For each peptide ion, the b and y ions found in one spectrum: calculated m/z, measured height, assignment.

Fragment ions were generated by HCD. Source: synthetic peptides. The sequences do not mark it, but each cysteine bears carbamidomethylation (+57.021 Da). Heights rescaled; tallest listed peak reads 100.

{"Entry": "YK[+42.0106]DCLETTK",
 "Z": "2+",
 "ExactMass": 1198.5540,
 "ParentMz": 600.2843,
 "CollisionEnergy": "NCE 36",
 "masses": [147.113, 248.160, 334.176, 349.208, 449.203, 478.251, 518.753, 591.335, 609.234, 751.365, 866.392, 1036.498],
 "heights": [31, 30, 30, 54, 18, 28, 7, 18, 7, 39, 100, 31],
 "assignment": ["y1", "y2", "b2", "y3", "b3", "y4", "y8^2", "y5", "b4", "y6", "y7", "y8"]}

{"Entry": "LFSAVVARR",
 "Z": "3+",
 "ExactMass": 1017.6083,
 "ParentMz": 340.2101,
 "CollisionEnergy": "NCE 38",
 "masses": [175.119, 201.632, 251.166, 261.160, 300.701, 331.220, 336.219, 379.735, 402.257, 453.269, 501.326, 600.394, 671.431, 758.463],
 "heights": [100, 3, 9, 4, 18, 3, 18, 44, 15, 14, 25, 10, 8, 4],
 "assignment": ["y1", "y3^2", "y4^2", "b2", "y5^2", "y2", "y6^2", "y7^2", "y3", "y8^2", "y4", "y5", "y6", "y7"]}

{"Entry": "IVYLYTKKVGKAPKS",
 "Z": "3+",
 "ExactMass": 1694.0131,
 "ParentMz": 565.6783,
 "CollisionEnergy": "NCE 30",
 "masses": [213.160, 234.145, 331.198, 376.223, 402.235, 522.332, 587.351, 603.864, 660.406, 686.420, 741.938, 791.472, 814.515, 942.609, 1043.657, 1206.720],
 "heights": [23, 2, 11, 6, 4, 4, 5, 18, 16, 4, 100, 22, 4, 2, 2, 2],
 "assignment": ["b2", "y2", "y3", "b3", "y4", "y10^2", "y6", "y11^2", "y12^2", "y7", "y13^2", "y14^2", "y8", "y9", "y10", "y11"]}

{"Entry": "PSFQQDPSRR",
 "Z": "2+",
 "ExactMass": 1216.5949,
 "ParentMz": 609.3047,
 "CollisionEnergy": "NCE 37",
 "masses": [175.119, 185.092, 332.160, 443.728, 460.219, 515.305, 517.262, 560.778, 588.278, 630.332, 703.305, 758.390, 1033.517, 1043.490, 1120.549],
 "heights": [76, 28, 10, 3, 14, 100, 10, 12, 6, 5, 44, 4, 3, 11, 3],
 "assignment": ["y1", "b2", "b3", "y7^2", "b4", "y4", "y8^2", "y9^2", "b5", "y5", "b6", "y6", "y8", "b9", "y9"]}

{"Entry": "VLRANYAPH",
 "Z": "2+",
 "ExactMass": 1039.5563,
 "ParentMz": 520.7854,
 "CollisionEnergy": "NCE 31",
 "masses": [156.077, 213.160, 253.130, 324.167, 359.206, 369.261, 394.724, 443.251, 471.251, 554.341, 672.310, 717.404, 788.441, 828.411, 885.494],
 "heights": [50, 2, 82, 4, 7, 3, 6, 3, 1, 4, 2, 19, 100, 1, 4],
 "assignment": ["y1", "b2", "y2", "y3", "b6^2", "b3", "b7^2", "b8^2", "y8^2", "b5", "y6", "b6", "b7", "y7", "b8"]}

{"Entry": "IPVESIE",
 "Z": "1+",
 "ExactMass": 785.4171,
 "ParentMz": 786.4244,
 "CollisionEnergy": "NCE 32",
 "masses": [148.060, 211.144, 261.145, 310.213, 439.255, 477.219, 526.287, 639.371, 673.340],
 "heights": [16, 92, 28, 48, 100, 17, 98, 16, 83],
 "assignment": ["y1", "b2", "y2", "b3", "b4", "y4", "b5", "b6", "y6"]}

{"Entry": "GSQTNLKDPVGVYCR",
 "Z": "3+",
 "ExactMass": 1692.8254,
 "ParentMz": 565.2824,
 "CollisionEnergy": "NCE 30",
 "masses": [175.119, 249.610, 335.150, 365.198, 422.712, 425.716, 471.238, 498.213, 549.283, 597.281, 601.294, 654.303, 711.364, 729.389, 753.371, 844.416, 850.424, 941.469, 965.451, 1040.537, 1097.559],
 "heights": [3, 1, 3, 3, 7, 27, 9, 17, 2, 8, 1, 100, 2, 12, 17, 69, 37, 3, 2, 2, 3],
 "assignment": ["y1", "y3^2", "y2", "b7^2", "b8^2", "y7^2", "b9^2", "y3", "b11^2", "y4", "b6", "y5", "y12^2", "b7", "y6", "b8", "y7", "b9", "y8", "b10", "b11"]}

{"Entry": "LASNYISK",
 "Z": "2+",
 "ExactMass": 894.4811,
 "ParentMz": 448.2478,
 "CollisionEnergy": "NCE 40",
 "masses": [147.113, 185.128, 234.145, 347.229, 510.292, 549.267, 624.335, 711.367, 782.404],
 "heights": [30, 40, 100, 41, 21, 2, 8, 27, 17],
 "assignment": ["y1", "b2", "y2", "y3", "y4", "b5", "y5", "y6", "y7"]}